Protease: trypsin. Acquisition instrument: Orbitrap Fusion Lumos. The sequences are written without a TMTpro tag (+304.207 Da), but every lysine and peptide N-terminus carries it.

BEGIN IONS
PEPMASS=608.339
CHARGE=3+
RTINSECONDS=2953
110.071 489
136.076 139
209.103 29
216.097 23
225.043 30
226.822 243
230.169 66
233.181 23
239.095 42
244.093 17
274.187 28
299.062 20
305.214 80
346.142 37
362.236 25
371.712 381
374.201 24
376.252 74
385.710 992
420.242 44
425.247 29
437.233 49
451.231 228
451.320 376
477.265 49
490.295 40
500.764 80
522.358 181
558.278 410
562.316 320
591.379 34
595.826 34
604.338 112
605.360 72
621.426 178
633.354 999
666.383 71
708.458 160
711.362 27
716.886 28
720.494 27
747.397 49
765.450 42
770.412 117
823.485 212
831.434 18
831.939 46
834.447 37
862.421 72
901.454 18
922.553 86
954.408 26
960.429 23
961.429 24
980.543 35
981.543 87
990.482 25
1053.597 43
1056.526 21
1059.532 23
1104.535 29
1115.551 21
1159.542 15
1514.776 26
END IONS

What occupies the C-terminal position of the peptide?
It is lysine (K).

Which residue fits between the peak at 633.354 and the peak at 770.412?
The peaks are 137.058 apart, matching histidine (H) with residue mass 137.059.

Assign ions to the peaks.
451.32 y1 +K
522.36 y2 +A
708.46 y4 +VS
823.49 y5 +D
922.55 y6 +V
1053.60 y7 +M
595.83 y8++ +H
376.25 b1 +A
562.32 b3 +GE
633.35 b4 +A
770.41 b5 +H
385.71 b5++
901.45 b6 +M
451.23 b6++
500.76 b7++ +V
1115.55 b8 +D
558.28 b8++
591.38 y3-H2O
605.36 a4
209.10 int AH
346.14 int MVD
110.07 immonium H
305.21 cleaved tag

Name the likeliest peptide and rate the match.
AGEAHMVDVSAK
Reliability: firm

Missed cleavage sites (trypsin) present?
No missed sites.

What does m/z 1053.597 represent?
What appears at m/z 1053.597 is y7, namely the last 7 residues (MVDVSAK), charge 1+.